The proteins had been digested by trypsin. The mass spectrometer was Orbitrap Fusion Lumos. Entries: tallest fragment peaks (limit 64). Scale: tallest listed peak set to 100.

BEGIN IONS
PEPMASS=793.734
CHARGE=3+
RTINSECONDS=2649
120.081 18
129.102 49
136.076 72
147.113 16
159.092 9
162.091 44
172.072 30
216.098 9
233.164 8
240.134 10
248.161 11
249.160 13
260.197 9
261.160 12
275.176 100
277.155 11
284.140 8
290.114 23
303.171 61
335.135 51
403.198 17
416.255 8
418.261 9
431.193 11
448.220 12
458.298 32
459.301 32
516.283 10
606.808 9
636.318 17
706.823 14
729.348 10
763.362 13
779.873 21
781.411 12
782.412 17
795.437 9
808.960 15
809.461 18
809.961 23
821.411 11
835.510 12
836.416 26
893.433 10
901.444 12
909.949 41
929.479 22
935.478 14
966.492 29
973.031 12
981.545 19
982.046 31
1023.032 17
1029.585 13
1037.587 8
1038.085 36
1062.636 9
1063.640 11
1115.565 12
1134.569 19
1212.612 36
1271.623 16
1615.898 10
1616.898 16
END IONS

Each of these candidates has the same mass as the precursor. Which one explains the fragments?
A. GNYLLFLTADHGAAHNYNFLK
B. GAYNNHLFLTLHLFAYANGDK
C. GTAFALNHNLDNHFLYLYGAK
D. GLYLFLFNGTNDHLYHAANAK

Candidate A, GNYLLFLTADHGAAHNYNFLK.

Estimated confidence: 0.99
Ions assigned: 136.076 = imm Y | 335.135 = b3 | 129.102 = y1-H2O | 909.949 = y16(2+) | 172.072 = b2 | 966.492 = y17(2+) | 836.416 = y15(2+) | 779.873 = y14(2+) | 1134.569 = y10 | 120.081 = imm F | 1023.032 = y18(2+) | 636.318 = y11(2+) | 1271.623 = y11 | 147.113 = y1 | 935.478 = y7 | 448.220 = b4 | 901.444 = y16-NH3(2+) | 261.160 = y4(2+) | 431.193 = b4-NH3 | 729.348 = y13(2+) | 260.197 = y2